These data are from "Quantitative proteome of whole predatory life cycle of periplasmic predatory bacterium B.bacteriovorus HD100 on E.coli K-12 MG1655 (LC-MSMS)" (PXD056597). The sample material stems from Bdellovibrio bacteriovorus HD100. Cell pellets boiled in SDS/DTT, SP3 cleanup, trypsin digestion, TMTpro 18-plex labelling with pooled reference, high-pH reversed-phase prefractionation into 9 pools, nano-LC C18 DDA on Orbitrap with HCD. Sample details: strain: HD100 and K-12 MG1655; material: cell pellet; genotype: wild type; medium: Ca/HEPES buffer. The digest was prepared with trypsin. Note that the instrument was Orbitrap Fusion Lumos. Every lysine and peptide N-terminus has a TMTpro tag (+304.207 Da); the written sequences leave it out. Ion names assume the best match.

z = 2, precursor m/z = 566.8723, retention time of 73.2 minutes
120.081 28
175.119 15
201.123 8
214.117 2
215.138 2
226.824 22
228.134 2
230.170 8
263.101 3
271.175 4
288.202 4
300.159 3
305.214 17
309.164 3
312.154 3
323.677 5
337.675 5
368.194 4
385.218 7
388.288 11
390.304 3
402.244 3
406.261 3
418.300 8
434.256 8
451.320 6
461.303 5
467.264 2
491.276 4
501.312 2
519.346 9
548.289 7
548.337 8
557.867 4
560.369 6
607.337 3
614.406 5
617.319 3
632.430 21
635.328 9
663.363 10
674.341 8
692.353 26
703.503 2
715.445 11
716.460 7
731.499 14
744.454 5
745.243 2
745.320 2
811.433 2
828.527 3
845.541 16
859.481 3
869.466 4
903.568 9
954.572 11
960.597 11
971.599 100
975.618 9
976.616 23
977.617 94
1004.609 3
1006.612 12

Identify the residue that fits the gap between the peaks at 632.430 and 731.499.
Observed difference: 99.069. Matching residue: valine (V). Residue mass: 99.068.

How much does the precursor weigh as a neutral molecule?
In daltons, 1131.730, from (m/z − 1.00728) × 2.

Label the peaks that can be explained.
175.119	y1 +R
288.202	y2 +L
402.244	y3 +N
501.312	y4 +V
715.445	y6 +TL
418.300	b1 +L
519.346	b2 +T
632.430	b3 +L
731.499	b4 +V
845.541	b5 +N
271.175	y2-NH3
385.218	y3-NH3
390.304	a1
703.503	a4
557.867	p-H2O++
305.214	whole tag

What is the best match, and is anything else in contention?
LTLVNLR
Conf.: confident, 99%

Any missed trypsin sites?
There are none.

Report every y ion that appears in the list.
y1, y2, y3, y4 and y6.

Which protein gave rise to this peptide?
Uncharacterized protein (Bd2430, Q6MKG3), residues 246 to 252.

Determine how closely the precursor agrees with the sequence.
Error 0.0 ppm vs. calculated m/z 566.8723.